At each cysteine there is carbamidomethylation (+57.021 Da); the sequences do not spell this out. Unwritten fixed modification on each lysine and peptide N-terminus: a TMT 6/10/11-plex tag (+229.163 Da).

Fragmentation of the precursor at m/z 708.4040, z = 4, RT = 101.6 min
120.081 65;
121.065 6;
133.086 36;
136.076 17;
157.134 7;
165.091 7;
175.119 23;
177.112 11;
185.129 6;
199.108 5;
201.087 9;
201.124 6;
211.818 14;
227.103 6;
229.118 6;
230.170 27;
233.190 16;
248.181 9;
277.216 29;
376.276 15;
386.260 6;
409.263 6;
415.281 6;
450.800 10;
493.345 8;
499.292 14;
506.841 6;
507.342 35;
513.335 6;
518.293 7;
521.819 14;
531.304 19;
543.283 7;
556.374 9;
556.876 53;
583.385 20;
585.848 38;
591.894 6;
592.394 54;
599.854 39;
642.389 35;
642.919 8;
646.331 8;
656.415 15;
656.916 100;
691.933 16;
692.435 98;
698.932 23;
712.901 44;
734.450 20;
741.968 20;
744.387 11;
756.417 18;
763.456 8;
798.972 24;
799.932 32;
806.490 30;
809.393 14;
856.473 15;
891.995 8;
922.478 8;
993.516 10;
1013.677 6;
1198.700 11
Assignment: TKEPQQLLAELQALYDLGWR - 99%
Modified residues: only the fixed ones
Molecular formula: C124[13C]8H210N30[15N]2O36
Share of listed intensity explained: 23%
Bonds covered: 13 of 19
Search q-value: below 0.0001
Source protein: Elongator protein 3/MiaB/NifB (Synpcc7942_1621, Q31MR8)
Taxon: Synechococcus elongatus
Stretches of unproven order: T1-E3, P4-Q5, L11-Q12, L17-W19
Fragment assignments: 175.119 [y1] | 531.304 [y4] | 646.331 [y5] | 809.393 [y6] | 922.478 [y7] | 993.516 [y8] | 409.263 [b3^2+] | 521.819 [b5^2+] | 585.848 [b6^2+] | 642.389 [b7^2+] | 698.932 [b8^2+] | 734.450 [b9^2+] | 798.972 [b10^2+] | 136.076 [immonium Y] | 230.170 [tag ion]
Looks chimeric with: KIEALVAEAVEFAISSPEPKPEELTR (5+), giving 518.293 [y4] | 744.387 [y6] | 1013.677 [b5] | 1198.700 [y8]

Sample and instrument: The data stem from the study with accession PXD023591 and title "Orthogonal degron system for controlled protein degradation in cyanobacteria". The sample analysed here came from Synechococcus elongatus PCC 7942 = FACHB-805. Sample conditions: strain: PCC 7942; method: TMT labelling, nanoLC-MS/MS Q Exactive HF-X, HCD DDA; mixed conditions: uninduced, 2 h induced, 4 h induced degron system (3 replicates each). Protein digestion was performed with trypsin.